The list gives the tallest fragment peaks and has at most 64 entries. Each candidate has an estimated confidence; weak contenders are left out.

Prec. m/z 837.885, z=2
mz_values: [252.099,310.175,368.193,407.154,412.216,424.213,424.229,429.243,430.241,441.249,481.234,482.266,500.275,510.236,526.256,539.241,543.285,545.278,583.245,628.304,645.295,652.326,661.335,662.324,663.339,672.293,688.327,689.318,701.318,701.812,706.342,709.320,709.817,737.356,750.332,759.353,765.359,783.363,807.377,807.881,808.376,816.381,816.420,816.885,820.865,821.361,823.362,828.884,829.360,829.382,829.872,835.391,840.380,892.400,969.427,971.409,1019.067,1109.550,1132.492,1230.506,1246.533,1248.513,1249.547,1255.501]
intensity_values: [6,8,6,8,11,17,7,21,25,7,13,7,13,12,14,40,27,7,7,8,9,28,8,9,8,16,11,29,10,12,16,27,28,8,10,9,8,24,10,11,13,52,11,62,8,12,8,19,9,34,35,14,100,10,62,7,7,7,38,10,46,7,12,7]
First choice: ASVK[Carbamyl]NYEGMIDNYK
Confidence: highly likely
Modifications: carbamylation on K4 | Chemical formula: C72H111N19O25S | Monoisotopic mass: 1673.7719 Da | Neutral mass: 1673.755 Da | Residues the ladder does not order: A1-V3, Y13-K14
Ions assigned: {"y(2)": 310.18, "y(3)": 424.21, "y(4)": 539.24, "y(5)": 652.33, "y(6)": 783.36, "y(7)": 840.38, "y(8)": 969.43, "y(9)": 1132.49, "y(10)": 1246.53, "y(11)²⁺": 709.32, "b(4)": 429.24, "b(5)": 543.29, "b(6)": 706.34, "b(7)": 835.39, "b(8)": 892.40, "y(6)-H2O": 765.36, "y(7)-NH3": 823.36, "y(12)-NH3²⁺": 750.33, "b(4)-NH3": 412.22, "b(5)-NH3": 526.26, "b(6)-NH3": 689.32, "p-H2O²⁺": 828.88, "p-NH3²⁺": 829.38, "int(NYE)": 407.15, "y(11)²⁺ M+1": 709.82}

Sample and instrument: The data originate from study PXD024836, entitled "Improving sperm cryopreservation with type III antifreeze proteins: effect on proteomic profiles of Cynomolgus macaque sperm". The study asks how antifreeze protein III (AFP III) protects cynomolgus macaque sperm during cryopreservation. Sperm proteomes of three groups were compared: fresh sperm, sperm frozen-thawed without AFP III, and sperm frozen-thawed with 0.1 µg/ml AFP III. Conditions of this sample: organism: Macaca fascicularis; material: sperm. Proteins were proteolysed with trypsin. Spectra were acquired on timsTOF Pro.